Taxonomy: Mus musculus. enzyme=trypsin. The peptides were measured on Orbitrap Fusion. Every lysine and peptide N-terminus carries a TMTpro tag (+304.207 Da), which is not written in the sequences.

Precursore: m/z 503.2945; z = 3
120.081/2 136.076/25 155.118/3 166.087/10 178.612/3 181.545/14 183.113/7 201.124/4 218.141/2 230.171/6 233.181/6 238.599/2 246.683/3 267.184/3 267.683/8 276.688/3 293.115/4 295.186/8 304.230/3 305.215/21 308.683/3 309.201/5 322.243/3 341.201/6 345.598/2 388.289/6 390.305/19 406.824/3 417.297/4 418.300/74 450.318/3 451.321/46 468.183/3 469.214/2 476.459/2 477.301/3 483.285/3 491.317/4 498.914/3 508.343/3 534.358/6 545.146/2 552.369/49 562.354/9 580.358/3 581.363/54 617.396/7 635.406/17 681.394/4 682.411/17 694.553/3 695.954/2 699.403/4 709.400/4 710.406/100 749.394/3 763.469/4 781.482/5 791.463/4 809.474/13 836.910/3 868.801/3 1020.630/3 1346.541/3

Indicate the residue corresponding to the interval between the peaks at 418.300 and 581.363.
Gap 163.063: tyrosine (Y), residue mass 163.063.

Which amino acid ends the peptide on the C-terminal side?
Lysine, i.e. K.

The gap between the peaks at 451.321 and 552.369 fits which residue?
Difference 101.048, in line with threonine (T) (residue mass 101.048).

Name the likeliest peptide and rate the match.
LYEVM[Oxidation]TK, probability 99%

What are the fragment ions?
451.321 -> y1+, 552.369 -> y2+, 276.688 -> y2++, 699.403 -> y3+, 418.300 -> b1+, 581.363 -> b2+, 710.406 -> b3+, 809.474 -> b4+, 534.358 -> y2-H2O+, 267.683 -> y2-H2O++, 635.406 -> y3-CH4SO+, 681.394 -> y3-H2O+, 341.201 -> y3-H2O++, 791.463 -> b4-H2O+, 390.305 -> a1+, 682.411 -> a3+, 781.482 -> a4+, 293.115 -> int(YE), 136.076 -> immonium Y, 305.215 -> cleaved tag